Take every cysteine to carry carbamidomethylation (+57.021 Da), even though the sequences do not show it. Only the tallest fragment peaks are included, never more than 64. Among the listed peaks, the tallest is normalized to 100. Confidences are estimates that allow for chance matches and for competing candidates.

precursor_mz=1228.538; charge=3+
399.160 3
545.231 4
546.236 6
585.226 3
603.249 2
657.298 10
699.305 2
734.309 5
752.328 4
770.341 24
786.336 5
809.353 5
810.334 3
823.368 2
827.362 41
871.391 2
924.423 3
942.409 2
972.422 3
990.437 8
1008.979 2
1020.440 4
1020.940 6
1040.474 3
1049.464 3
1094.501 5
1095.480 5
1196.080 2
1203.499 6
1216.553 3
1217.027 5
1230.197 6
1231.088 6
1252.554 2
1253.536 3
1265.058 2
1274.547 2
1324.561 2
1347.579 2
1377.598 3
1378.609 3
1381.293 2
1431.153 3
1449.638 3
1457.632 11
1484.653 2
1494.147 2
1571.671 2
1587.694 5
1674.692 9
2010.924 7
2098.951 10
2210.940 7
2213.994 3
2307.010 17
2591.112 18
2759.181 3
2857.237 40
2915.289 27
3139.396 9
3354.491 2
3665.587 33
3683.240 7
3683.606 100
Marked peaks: 657.298 y5+, 786.336 y6+, 990.437 y8+, 1020.440 y19++, 2307.010 y22+, 2857.237 y28+, 1457.632 y29++, 3139.396 y32+, 3354.491 y34+, 545.231 b6+, 699.305 b8+, 770.341 b9+, 827.362 b10+, 924.423 b11+, 1094.501 b13+, 1377.598 b16+, 1587.694 b18+, 2010.924 b23+, 972.422 y8-H2O+, 1484.653 y30-NH3++, 399.160 b5-H2O+, 585.226 b7-NH3+, 752.328 b9-H2O+, 809.353 b10-H2O+, 810.334 b10-NH3+, 3683.606 p+, 1020.940 y19++ iso1, 1378.609 b16+ iso1
Best candidate: GSQGSQGPAGPP[Oxidation]GP[Oxidation]P[Oxidation]GPP[Oxidation]GPP[Oxidation]GVSGGGYDFGFEGDFYR
Certainty: 35%
Precursor neutral mass: 3682.592 Da

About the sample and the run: The sample was obtained from Mus musculus. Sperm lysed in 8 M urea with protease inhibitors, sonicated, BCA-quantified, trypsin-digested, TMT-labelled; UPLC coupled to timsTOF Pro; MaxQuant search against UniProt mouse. Experimental condition: material: sperm from caudal epididymis; time: 8 weeks old; multiplexed genotypes: Tmem232 knockout and wild type. The sample was digested using trypsin. Spectra were acquired on timsTOF Pro. Fragment peaks have been charge-reduced to 1+ wherever their charge could be determined.